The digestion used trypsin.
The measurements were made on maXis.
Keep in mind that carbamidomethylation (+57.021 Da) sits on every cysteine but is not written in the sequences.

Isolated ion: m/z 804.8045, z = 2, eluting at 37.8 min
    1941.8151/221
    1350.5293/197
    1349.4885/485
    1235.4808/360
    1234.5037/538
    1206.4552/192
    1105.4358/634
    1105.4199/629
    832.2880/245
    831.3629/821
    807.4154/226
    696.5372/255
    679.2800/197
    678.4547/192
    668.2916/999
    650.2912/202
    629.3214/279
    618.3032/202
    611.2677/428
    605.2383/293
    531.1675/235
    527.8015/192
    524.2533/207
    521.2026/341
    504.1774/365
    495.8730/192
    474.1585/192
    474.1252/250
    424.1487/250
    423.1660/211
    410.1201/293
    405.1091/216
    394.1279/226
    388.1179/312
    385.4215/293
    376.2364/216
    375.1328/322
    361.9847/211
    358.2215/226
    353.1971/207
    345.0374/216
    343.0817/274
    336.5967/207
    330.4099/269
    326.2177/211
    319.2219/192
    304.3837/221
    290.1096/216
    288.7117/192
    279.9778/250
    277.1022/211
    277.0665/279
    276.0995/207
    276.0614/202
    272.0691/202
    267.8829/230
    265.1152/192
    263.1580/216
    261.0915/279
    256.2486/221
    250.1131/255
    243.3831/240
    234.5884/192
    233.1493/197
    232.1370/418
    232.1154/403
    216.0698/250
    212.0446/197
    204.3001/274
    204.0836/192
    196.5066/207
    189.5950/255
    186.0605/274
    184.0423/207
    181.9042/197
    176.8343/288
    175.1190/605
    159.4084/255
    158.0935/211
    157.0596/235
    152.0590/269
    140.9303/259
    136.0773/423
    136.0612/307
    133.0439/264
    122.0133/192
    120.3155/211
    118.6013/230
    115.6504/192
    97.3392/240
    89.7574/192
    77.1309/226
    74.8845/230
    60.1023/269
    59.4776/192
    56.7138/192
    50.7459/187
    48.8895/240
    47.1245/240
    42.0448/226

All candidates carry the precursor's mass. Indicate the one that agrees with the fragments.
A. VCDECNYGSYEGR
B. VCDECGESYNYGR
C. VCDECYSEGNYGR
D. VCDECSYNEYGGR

A; VCDECNYGSYEGR. Matched b and y ions stand at 11 for A, 7 for B, 7 for C and 7 for D.

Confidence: 0.99
Fragment ions:
175.1190: y_1
232.1370: y_2
524.2533: y_4
611.2677: y_5
668.2916: y_6
831.3629: y_7
1105.4358: y_9
1234.5037: y_10
1349.4885: y_11
375.1328: b_3
504.1774: b_4
158.0935: y_1-NH3
650.2912: y_6-H2O
232.1154: a_2
405.1091: internal CDE
133.0439: Imm-C(cam)
136.0773: Imm-Y